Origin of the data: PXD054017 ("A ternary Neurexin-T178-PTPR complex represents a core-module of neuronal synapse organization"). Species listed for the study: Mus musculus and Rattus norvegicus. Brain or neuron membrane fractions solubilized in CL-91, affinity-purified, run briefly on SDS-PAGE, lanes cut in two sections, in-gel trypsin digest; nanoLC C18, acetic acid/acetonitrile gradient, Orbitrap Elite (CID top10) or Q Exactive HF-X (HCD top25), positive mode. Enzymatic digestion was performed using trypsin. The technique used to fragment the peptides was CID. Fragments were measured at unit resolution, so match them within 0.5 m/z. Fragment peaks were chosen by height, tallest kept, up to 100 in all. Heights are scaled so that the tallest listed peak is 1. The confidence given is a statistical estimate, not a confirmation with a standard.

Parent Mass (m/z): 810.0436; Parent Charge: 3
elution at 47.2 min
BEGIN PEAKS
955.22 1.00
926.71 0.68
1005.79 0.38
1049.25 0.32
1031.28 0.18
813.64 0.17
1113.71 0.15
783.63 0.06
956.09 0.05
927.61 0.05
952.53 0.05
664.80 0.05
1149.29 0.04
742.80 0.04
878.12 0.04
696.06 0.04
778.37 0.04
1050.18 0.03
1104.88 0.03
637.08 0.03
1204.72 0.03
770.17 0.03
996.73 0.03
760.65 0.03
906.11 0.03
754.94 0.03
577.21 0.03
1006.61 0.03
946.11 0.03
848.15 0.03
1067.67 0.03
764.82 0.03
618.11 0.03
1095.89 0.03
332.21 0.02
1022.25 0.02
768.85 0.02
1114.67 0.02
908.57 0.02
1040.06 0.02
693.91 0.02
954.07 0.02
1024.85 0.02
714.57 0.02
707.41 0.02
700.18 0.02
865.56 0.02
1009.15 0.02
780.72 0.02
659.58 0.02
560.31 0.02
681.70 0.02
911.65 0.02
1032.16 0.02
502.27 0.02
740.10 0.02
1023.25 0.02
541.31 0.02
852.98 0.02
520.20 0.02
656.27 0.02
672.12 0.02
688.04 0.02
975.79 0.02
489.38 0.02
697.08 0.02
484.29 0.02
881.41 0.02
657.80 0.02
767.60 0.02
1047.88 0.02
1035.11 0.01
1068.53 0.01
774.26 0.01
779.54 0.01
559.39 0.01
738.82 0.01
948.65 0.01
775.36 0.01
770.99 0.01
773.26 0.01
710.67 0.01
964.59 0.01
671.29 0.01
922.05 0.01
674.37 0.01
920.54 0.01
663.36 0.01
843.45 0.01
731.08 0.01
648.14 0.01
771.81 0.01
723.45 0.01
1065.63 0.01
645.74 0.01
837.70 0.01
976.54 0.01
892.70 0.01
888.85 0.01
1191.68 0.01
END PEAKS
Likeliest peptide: MAESTGPEPT[Dehydrated]QLHDSASFAQVSR (80%)
Observed mass: 2427.109 Da
Assigned peaks: 560.31: y5, 707.41: y6, 865.56: y8, 952.53: y9, 1067.67: y10, 1204.72: y11, 813.64: y15^2+, 878.12: y16^2+, 926.71: y17^2+, 955.22: y18^2+, 1005.79: y19^2+, 1049.25: y20^2+, 1113.71: y21^2+, 1149.29: y22^2+, 332.21: b3, 577.21: b6, 1068.53: y10 13C